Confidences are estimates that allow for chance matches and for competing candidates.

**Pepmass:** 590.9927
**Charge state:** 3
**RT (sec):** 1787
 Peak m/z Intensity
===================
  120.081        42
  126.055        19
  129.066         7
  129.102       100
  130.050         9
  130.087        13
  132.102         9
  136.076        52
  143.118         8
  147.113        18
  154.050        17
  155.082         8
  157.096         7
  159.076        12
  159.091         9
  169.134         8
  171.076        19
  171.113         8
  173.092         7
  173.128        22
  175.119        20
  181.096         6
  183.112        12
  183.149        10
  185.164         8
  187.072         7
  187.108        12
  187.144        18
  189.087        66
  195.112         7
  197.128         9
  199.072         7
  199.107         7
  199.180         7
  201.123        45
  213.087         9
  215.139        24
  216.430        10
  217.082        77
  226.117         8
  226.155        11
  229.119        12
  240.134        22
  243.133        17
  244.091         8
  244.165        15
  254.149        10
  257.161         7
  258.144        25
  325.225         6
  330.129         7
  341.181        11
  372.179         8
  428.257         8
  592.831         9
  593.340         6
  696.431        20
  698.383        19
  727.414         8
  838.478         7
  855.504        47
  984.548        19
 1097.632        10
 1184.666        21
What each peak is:
y1 +K 147.113
y7 855.504
y7 2+ 428.257
y8 +E 984.548
y9 +I 1097.632
y10 +S 1184.666
y10 2+ 592.831
b2 +SE 217.082
y1-H2O 129.102
y1-NH3 130.087
y2-H2O 257.161
y2-NH3 258.144
y7-NH3 838.478
b2-H2O 199.072
a2 189.087
Peptide matches:
* SEVGTISIEPERVVQK (prob. 0.90)
Mods: none
Molecular formula: C76H131N21O27
Calculated mass: 1769.9523 Da
Error: +2.2 ppm
Intensity explained: 40%
Bond coverage: 6 of 15
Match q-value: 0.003
Observed mass: 1769.956 Da

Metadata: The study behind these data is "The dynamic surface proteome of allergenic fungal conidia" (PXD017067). Recorded for this sample: organism: Alternaria alternata; material: resting conidia. Protease: trypsin. The spectra were recorded on Q Exactive.